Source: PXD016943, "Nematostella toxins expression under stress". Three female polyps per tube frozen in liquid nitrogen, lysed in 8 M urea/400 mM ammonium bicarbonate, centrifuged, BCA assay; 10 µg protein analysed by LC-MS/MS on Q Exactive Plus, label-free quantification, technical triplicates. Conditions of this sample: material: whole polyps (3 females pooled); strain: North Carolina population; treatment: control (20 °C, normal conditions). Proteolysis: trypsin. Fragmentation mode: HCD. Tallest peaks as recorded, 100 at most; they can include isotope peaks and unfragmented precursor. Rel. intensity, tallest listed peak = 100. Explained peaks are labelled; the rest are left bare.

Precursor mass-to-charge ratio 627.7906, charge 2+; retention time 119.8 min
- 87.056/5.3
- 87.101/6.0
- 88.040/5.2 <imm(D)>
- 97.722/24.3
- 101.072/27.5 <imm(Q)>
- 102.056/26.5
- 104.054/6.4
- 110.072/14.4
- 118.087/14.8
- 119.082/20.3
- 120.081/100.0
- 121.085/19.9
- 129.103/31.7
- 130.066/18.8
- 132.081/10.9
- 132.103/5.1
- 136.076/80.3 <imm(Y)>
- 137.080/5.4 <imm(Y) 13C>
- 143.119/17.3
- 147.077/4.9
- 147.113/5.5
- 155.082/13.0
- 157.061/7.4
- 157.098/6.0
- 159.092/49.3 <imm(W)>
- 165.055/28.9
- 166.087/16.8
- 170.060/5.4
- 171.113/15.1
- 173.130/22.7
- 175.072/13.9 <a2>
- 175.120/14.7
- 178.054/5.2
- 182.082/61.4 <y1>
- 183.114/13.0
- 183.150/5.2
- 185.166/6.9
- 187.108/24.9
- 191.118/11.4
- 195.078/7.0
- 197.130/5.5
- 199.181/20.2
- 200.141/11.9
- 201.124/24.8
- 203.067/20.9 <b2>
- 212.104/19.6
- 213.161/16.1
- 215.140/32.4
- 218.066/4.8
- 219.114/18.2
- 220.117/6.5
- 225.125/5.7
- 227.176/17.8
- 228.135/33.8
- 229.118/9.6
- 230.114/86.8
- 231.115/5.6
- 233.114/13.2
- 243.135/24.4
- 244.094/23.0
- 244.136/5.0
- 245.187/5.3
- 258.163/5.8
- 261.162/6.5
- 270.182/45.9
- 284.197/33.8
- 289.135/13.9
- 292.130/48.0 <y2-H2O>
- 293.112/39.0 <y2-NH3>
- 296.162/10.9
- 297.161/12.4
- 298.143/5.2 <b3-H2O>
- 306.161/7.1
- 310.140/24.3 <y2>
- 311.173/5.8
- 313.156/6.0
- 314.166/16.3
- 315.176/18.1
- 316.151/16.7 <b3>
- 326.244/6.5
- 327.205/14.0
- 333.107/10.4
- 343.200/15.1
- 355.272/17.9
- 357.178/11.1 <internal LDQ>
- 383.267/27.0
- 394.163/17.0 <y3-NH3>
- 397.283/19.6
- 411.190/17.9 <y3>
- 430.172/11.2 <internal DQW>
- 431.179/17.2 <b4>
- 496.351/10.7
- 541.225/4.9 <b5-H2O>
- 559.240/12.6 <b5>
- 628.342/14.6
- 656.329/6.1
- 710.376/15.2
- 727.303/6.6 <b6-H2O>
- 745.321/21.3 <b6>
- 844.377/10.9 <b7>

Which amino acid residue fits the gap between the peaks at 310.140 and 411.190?
The match is threonine (T): gap 101.050, residue mass 101.048.

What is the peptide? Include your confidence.
* SDLDQWVTQY [firm, 99%]

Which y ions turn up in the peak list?
y1, y2 and y3.

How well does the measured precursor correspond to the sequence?
m/z (calc) = 627.7855; error = +8.1 ppm.